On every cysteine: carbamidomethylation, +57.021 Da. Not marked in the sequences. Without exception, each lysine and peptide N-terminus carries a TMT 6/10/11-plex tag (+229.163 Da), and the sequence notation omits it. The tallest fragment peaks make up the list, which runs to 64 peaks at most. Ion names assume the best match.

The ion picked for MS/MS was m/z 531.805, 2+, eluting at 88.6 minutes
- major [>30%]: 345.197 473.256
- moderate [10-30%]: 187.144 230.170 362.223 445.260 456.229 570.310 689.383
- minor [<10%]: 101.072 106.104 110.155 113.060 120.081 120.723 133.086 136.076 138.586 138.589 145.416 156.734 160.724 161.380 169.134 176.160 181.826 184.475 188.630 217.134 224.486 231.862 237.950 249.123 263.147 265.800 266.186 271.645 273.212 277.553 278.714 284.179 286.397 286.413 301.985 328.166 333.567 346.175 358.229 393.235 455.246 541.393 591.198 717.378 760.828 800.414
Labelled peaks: b1+ (345.197); b2+ (473.256); b3+ (570.310); b4+ (717.378); b2-H2O+ (455.246); b2-NH3+ (456.229); b5-H2O+ (800.414); a2+ (445.260); a4+ (689.383); internal FT (249.123); internal PFT-H2O (328.166); internal PFT (346.175); immonium Q (101.072); immonium F (120.081); whole tag (230.170)
Candidate: DQPFTIL
Estimated confidence: 0.70
Observed mass: 1061.595 Da

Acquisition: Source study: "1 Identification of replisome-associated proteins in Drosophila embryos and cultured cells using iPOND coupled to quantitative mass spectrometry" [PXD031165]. Sample organism: Drosophila melanogaster. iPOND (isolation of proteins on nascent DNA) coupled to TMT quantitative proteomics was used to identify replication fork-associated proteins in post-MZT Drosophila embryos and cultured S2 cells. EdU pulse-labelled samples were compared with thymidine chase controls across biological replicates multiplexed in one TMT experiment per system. Recorded for this sample: material: whole embryos; time: 3-5 h after egg laying (post-MZT); extract: iPOND streptavidin pull-down of EdU-labelled nascent chromatin; multiplexed conditions: EdU pulse and thymidine chase replicates. Protease used: trypsin. Fragmentation method: HCD.